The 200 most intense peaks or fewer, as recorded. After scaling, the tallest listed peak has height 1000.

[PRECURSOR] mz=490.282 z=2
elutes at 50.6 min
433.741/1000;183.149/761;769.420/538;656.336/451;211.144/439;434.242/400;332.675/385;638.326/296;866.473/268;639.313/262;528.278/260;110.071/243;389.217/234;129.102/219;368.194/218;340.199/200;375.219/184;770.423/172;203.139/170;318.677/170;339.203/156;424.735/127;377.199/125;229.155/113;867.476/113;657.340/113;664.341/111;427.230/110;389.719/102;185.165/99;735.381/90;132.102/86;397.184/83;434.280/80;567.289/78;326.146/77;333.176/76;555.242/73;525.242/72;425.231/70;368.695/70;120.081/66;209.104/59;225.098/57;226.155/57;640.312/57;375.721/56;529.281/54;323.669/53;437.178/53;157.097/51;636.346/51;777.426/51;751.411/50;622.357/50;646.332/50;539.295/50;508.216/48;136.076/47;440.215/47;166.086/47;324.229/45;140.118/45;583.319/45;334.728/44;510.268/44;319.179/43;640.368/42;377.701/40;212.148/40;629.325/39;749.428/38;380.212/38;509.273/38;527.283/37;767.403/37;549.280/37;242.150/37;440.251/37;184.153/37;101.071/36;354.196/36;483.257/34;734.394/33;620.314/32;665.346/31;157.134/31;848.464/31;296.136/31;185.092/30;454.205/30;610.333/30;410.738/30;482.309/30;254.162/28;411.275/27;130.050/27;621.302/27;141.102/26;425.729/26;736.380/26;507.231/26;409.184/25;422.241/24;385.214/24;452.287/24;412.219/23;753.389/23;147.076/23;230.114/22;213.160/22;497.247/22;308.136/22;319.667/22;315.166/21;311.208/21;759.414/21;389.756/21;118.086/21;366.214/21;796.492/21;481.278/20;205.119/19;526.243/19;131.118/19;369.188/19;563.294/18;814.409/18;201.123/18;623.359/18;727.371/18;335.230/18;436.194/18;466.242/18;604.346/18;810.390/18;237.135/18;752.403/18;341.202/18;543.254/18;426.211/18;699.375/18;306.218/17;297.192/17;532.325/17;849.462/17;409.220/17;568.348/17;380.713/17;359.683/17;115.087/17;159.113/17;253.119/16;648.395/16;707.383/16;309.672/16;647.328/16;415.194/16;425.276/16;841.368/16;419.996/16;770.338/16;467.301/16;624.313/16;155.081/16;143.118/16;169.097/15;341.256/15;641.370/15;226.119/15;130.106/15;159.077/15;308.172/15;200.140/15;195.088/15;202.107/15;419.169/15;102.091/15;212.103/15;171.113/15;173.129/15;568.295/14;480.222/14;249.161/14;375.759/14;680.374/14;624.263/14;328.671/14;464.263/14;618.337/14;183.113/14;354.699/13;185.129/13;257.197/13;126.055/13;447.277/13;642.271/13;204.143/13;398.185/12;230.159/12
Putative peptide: LPLQTSHAL
Confidence in the match: very high
Modified residues: none
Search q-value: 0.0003
Marked peaks:
imm Q 101.071
imm H 110.071
y1 132.102
a2 183.149
a2 isotope 184.153
y2-H2O 185.129
y2 203.139
y2 isotope 204.143
internal-HA 209.104
b2 211.144
internal-QT-H2O 212.103
b2 isotope 212.148
internal-SH 225.098
internal-QT 230.114
internal-LQ 242.150
internal-SHA 296.136
b3-H2O 306.218
internal-TSH-H2O 308.136
y6-H2O^2 319.667
b3 324.229
internal-TSH 326.146
y6^2 328.671
internal-PLQ 339.203
y3 340.199
y3 isotope 341.202
b7-H2O^2 380.212
b7-H2O^2 isotope 380.713
y7^2 385.214
b7^2 389.217
b7^2 isotope 389.719
internal-TSHA 397.184
internal-TSHA isotope 398.185
y4-H2O 409.220
b8^2 424.735
y8-NH3^2 425.231
y8-NH3^2 isotope 425.729
y4 427.230
y8^2 433.741
y8^2 isotope 434.242
b4-H2O 434.280
internal-PLQT 440.251
b4 452.287
internal-QTSH 454.205
parent-H2O^2 481.278
y5-H2O 510.268
internal-PLQTS 527.283
y5 528.278
y5 isotope 529.281
b6-H2O 622.357
b6-H2O isotope 623.359
y6-H2O 638.326
y6-NH3 639.313
y6-NH3 isotope 640.312
b6 640.368
b6 isotope 641.370
y6 656.336
y6 isotope 657.340
internal-PLQTSH 664.341
internal-PLQTSH isotope 665.346
a7 749.428
y7-H2O 751.411
b7-H2O 759.414
y7 769.420
y7 isotope 770.423
b7 777.426
b8 848.464
b8 isotope 849.462
y8 866.473
y8 isotope 867.476

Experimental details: Sampled organism(s): Homo sapiens. Conditions of this sample: clinical group: metastatic ovarian cancer; extract: HLA class I immunopeptidome. No enzymatic digestion preceded the measurement of these peptides. Instrument = Orbitrap Eclipse; fragmentation = HCD.